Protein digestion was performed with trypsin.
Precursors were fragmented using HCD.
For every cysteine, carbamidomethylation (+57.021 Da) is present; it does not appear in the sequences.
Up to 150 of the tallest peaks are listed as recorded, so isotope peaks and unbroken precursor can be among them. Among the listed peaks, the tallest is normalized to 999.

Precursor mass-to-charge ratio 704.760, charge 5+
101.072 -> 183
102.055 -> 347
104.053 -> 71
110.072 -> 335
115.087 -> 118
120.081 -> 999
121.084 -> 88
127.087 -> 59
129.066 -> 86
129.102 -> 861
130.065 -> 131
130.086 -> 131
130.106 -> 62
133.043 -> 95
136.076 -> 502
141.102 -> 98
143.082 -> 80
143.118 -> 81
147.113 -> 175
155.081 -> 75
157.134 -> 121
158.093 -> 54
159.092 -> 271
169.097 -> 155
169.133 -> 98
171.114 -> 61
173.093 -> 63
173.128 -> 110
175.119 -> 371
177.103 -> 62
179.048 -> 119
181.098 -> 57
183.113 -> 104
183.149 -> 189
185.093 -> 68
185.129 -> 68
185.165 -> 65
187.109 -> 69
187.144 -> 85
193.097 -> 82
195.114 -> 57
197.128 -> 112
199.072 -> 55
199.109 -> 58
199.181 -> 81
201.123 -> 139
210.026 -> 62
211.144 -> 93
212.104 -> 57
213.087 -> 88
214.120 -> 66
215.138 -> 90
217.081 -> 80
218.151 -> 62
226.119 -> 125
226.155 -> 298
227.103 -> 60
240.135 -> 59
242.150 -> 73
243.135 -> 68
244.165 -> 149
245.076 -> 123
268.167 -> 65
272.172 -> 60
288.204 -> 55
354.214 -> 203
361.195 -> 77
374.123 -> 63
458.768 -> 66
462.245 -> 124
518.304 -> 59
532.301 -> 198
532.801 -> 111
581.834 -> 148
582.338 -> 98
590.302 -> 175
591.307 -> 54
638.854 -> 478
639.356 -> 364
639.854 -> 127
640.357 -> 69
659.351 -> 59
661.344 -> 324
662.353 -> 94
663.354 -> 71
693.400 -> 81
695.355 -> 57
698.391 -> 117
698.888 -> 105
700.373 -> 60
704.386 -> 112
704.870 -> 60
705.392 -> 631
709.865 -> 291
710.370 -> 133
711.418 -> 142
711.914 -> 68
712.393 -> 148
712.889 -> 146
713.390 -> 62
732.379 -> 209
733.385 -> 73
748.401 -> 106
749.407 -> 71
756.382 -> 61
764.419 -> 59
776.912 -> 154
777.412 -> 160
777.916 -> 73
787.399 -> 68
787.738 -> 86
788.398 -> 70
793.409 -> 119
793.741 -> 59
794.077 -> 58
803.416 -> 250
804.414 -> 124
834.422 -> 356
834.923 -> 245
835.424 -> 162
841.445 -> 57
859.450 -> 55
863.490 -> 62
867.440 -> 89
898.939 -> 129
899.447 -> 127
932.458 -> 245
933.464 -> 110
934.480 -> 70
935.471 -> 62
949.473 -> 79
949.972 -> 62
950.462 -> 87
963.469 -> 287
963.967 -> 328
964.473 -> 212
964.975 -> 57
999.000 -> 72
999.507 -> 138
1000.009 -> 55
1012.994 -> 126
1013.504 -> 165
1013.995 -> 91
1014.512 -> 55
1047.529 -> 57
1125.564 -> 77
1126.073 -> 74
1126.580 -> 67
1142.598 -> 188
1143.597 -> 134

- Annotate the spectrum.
  101.072	immonium Q
102.055	immonium E
110.072	immonium H
115.087	int(AA-CO)
120.081	immonium F
121.084	immonium F iso1
143.082	int(AA)
157.134	int(AI-CO)
158.093	y1-NH3
159.092	immonium W
169.133	int(VP-CO)
175.119	y1
183.149	int(PL-CO)
185.129	int(AI)
197.128	int(VP)
211.144	int(PL)
214.120	int(VN)
215.138	int(LE-CO)
217.081	int(ED-CO)
226.119	int(QP)
226.155	int(PK)
243.135	int(LE)
245.076	int(ED)
354.214	int(PKQ)
361.195	y2
458.768	b8++
462.245	y3
532.301	b9++
532.801	b9++ iso1
581.834	b10++
582.338	b10++ iso1
590.302	y4
591.307	y4 iso1
638.854	b11++
639.356	b11++ iso1
639.854	b11++ iso2
640.357	b11++ iso3
661.344	y5
662.353	y5 iso1
663.354	y5 iso2
712.393	b12++
712.889	b12++ iso1
713.390	b12++ iso2
732.379	y6
733.385	y6 iso1
748.401	y13++
776.912	b13++
777.412	b13++ iso1
777.916	b13++ iso2
793.409	b20+++
793.741	b20+++ iso1
794.077	b20+++ iso2
803.416	y7
804.414	y7 iso1
834.422	b14++
834.923	b14++ iso1
835.424	b14++ iso2
898.939	b15++
899.447	b15++ iso1
932.458	y8
933.464	y8 iso1
963.469	b16++
963.967	b16++ iso1
964.473	b16++ iso2
964.975	b16++ iso3
1012.994	b17++
1013.504	b17++ iso1
1125.564	b19++
1126.073	b19++ iso1
1126.580	b19++ iso2
1142.598	y10
1143.597	y10 iso1

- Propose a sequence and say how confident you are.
  ARRPHNAIFVNFEDEEVPKQPLEAAAQTWR
Estimated probability: 90%

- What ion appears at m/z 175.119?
  The peak at m/z 175.119 is y1: the last residue (R), charge 1+.

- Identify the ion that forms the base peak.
  Ion immonium F is the peak at m/z 120.081: the immonium ion of phenylalanine.

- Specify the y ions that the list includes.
  y1, y2, y3, y4, y5, y6, y7, y8, y10 and y13.

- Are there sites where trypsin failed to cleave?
  2 (after R2 and K19).